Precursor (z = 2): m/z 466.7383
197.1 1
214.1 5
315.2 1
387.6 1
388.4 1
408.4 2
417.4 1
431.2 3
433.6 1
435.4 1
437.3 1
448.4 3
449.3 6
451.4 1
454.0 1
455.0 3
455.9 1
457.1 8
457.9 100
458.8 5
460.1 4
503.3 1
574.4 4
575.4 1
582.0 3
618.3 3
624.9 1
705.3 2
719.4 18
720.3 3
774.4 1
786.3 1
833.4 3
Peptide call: VNTDDLQK
Certainty: confident, 99%
Lower-ranked matches: n/a
PTMs: none
Calculated mass: 931.4611 Da
Precursor error: +1.0 ppm
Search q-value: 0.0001
Order not shown by the fragments: D4-Q7
Identified fragments:
197.1 1 ?
214.1 5 b2
315.2 1 ?
387.6 1 ?
388.4 1 ?
408.4 2 ?
417.4 1 ?
431.2 3 ?
433.6 1 ?
435.4 1 ?
437.3 1 ?
448.4 3 ?
449.3 6 ?
451.4 1 ?
454.0 1 ?
455.0 3 ?
455.9 1 ?
457.1 8 ?
457.9 100 p-H2O++
458.8 5 ?
460.1 4 ?
503.3 1 ?
574.4 4 ?
575.4 1 ?
582.0 3 ?
618.3 3 y5
624.9 1 ?
705.3 2 ?
719.4 18 y6
720.3 3 y6 13C
774.4 1 ?
786.3 1 b7
833.4 3 y7

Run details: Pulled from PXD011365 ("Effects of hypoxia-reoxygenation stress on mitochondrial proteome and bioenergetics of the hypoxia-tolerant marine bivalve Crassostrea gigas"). Source species: Magallana gigas. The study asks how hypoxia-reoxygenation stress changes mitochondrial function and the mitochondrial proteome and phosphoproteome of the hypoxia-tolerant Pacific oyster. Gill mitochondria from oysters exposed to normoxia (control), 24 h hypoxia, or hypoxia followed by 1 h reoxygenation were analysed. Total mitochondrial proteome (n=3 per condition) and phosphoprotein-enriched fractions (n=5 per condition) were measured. The sample: material: gill mitochondria; extract: phosphoprotein-enriched mitochondrial proteins. The proteins underwent trypsin digestion. Fragment masses are of low resolution, good to about 0.5 m/z.